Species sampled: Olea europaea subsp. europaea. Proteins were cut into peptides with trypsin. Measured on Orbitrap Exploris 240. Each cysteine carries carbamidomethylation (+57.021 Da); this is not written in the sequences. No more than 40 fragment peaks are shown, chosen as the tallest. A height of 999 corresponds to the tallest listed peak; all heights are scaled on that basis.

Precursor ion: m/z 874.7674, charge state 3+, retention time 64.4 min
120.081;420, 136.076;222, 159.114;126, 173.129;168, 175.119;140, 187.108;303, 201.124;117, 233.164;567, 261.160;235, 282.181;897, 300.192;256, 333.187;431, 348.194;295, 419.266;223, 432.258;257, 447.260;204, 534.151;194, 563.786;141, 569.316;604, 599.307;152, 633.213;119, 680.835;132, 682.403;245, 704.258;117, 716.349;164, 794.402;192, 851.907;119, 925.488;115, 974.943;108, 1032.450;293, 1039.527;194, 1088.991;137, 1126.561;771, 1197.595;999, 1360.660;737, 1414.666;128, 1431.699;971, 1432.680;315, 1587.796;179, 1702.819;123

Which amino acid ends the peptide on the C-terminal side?
R, arginine.

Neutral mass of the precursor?
Mass (neutral) 2621.280 Da, computed as (m/z − 1.00728) × 3.

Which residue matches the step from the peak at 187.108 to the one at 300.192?
The match is leucine or isoleucine (L/I): gap 113.084, residue mass 113.084.

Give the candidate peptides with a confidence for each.
VSLFIDNMDGVAYASNNEIHVSAR
Chance of being right: 0.90
Also possible: none close

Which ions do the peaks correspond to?
120.081: imm. F, 136.076: imm. Y, 159.114: a2, 173.129: internal SL-CO, 175.119: y1, 187.108: b2, 201.124: internal SL, 233.164: internal LF-CO, 261.160: internal LF, 282.181: b3-H2O, 300.192: b3, 333.187: y3, 348.194: internal SLF, 419.266: a4, 432.258: y4, 447.260: b4, 563.786: y10^2, 569.316: y5, 599.307: y11^2, 680.835: y12^2, 682.403: y6, 716.349: y13^2, 794.402: y15^2, 851.907: y16^2, 925.488: y8, 1039.527: y9, 1126.561: y10, 1197.595: y11, 1360.660: y12, 1414.666: y13-NH3, 1431.699: y13, 1587.796: y15, 1702.819: y16

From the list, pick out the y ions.
y1, y3, y4, y5, y6, y8, y9, y10, y11, y12, y13, y15 and y16.

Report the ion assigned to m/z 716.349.
The ion y13^2 accounts for m/z 716.349: the last 13 residues (AYASNNEIHVSAR), charge 2+.

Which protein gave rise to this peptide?
Plant basic secretory protein (BSP) family protein (OLEA9_A044176, A0A8S0QRI0), residues 79 to 102.

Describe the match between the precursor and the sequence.
Compared with the calculated m/z (874.7587), the error amounts to +9.9 ppm.